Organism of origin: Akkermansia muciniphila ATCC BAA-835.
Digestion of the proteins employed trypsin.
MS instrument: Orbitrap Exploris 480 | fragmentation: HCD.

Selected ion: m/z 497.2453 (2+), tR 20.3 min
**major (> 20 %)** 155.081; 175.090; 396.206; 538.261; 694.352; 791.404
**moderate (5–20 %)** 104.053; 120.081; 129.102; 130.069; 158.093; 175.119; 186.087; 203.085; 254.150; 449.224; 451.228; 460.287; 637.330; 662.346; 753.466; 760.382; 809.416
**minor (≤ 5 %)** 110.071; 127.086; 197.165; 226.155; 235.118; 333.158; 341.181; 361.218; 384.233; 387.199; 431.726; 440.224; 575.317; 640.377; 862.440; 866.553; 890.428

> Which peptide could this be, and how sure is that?
MAPGVSFER
Certainty: 0.99

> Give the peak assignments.
mz,ion
396.206,y7^2+
694.352,y6
791.404,y7
538.261,y4
175.090,a2
155.081,int. PG
637.330,y5
120.081,imm. F
158.093,y1-17
203.085,b2
175.119,y1
104.053,imm. M
254.150,int. PGV
451.228,y3
862.440,y8
127.086,int. PG-28
431.726,y8^2+
387.199,y7-18^2+
341.181,int. PGVS

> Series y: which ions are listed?
y1, y3, y4, y5, y6, y7 and y8.